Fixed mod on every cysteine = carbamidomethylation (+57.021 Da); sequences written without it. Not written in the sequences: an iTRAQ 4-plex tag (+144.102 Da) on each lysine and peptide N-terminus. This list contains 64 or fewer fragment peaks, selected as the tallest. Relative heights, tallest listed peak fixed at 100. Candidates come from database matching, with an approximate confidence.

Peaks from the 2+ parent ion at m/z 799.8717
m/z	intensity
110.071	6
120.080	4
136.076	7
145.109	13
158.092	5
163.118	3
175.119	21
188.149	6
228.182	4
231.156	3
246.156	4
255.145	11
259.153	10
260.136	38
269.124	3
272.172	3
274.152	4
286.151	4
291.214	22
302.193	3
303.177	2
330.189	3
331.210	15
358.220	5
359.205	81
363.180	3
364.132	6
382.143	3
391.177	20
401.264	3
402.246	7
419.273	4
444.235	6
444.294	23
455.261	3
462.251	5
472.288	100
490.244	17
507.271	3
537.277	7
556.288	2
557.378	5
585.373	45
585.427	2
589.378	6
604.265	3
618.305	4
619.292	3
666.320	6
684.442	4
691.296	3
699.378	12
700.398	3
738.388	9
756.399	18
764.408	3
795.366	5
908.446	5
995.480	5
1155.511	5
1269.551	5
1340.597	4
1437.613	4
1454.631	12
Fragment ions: 175.119 -> y1 +R, 303.177 -> y2 +Q, 537.277 -> y4 +SF, 666.320 -> y5 +E, 795.366 -> y6 +E, 908.446 -> y7 +I, 995.480 -> y8 +S, 1155.511 -> y9 +C, 1269.551 -> y10 +N, 1340.597 -> y11 +A, 259.153 -> b1 +N, 330.189 -> b2 +A, 444.235 -> b3 +N, 604.265 -> b4 +C, 691.296 -> b5 +S, 158.092 -> y1-NH3, 286.151 -> y2-NH3, 231.156 -> a1, 302.193 -> a2, 120.080 -> immonium F, 145.109 -> whole tag
Assignment: NANCSIEESFQR (99%)
Elemental formula: C62[13C]3H103N20[15N]O24S | Monoisotopic mass: 1597.7277 Da | Bonds covered: 10 of 11 | Protein's organism: Mus musculus | Residues the ladder does not order: S9-F10

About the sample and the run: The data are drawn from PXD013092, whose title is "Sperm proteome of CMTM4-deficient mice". Derived from Mus musculus. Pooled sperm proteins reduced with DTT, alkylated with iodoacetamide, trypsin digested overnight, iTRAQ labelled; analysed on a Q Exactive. The protease here was trypsin. Source instrument: Q Exactive.